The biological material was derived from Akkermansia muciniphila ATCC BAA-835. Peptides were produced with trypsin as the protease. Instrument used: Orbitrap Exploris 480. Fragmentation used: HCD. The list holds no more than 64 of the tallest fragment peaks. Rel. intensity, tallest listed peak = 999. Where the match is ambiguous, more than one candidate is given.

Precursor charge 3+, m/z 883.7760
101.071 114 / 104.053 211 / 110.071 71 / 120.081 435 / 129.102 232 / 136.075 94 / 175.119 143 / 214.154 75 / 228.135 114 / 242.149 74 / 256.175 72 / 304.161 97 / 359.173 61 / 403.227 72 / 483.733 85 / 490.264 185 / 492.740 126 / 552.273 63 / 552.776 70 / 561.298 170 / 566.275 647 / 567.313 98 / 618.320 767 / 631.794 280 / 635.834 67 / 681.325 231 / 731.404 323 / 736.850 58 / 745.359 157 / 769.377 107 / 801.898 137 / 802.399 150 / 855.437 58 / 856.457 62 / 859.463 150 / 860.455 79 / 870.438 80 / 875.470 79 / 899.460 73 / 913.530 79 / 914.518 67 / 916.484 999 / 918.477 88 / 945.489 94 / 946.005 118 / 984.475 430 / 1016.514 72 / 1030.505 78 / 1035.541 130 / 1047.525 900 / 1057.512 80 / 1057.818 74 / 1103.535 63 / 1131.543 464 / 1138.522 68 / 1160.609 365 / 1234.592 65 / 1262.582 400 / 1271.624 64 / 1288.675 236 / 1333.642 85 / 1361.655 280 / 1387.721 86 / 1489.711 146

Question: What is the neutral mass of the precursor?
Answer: 2648.306 Da, where the mass equals 3 times (m/z − 1.00728).

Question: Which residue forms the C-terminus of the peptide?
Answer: Residue: arginine (R).

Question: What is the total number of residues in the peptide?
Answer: 24 residues long.

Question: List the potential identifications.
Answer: RVPDVSDTNFMVQIMGQLGASVER (99%)

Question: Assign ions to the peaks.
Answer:
175.119,y_1
304.161,y_2
403.227,y_3
490.264,y_4
561.298,y_5
618.320,y_6
731.404,y_7
859.463,y_8
916.484,y_9
1047.525,y_10
1160.609,y_11
1288.675,y_12
256.175,b_2
769.377,b_7
870.438,b_8
984.475,b_9
492.740,b_9²⁺
1131.543,b_10
566.275,b_10²⁺
1262.582,b_11
631.794,b_11²⁺
1361.655,b_12
681.325,b_12²⁺
1489.711,b_13
745.359,b_13²⁺
801.898,b_14²⁺
899.460,y_9-NH3
1030.505,y_10-NH3
635.834,y_12-H2O²⁺
120.081,b_2-NH3²⁺
483.733,b_9-H2O²⁺
736.850,b_13-NH3²⁺
1234.592,a_11
214.154,internal-QI-CO
228.135,internal-VQ
242.149,internal-QI
359.173,internal-MVQ
101.071,immonium Q
104.053,immonium M
802.399,b_14²⁺+i

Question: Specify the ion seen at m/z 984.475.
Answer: m/z 984.475 = b_9; the first 9 residues (RVPDVSDTN), charge 1+.